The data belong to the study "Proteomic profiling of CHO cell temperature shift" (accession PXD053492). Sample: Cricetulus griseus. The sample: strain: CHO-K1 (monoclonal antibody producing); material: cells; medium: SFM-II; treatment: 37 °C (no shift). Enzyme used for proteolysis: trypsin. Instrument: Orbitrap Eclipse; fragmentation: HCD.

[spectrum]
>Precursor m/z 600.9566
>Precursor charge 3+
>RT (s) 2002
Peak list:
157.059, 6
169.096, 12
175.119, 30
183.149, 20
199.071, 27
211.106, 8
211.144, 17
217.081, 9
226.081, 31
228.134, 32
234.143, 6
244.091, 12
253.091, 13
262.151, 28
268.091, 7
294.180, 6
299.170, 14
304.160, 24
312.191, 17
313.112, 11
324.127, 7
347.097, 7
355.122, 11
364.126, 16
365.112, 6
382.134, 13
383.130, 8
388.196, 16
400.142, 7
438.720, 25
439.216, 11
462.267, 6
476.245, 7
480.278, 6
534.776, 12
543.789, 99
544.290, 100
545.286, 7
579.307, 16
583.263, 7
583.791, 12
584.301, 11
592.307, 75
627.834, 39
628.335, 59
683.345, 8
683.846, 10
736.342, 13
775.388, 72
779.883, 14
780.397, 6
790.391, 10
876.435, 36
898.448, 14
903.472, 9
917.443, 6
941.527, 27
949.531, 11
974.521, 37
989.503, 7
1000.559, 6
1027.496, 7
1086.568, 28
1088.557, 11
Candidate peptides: {"ENSSEPAPITPTC(cam)NKR": 0.99}
Calculated mass: 1799.8472 Da
Share of listed intensity explained: 52%
Precursor neutral mass: 1799.848 Da
Peak annotations: y1 (175.12), y6 (775.39), y6 2+ (388.20), y7 (876.44), y7 2+ (438.72), y8 (989.50), y9 (1086.57), y9 2+ (543.79), y10 2+ (579.31), y11 2+ (627.83), b2 (244.09), y9-H2O 2+ (534.78), y12-H2O 2+ (683.35), y12-NH3 2+ (683.85), b2-H2O (226.08), b3-H2O (313.11), b4-H2O (400.14), int. PIT-H2O (294.18), int. PIT (312.19), int. PAPIT (480.28), y9 2+ isotope (544.29), y11 2+ isotope (628.34)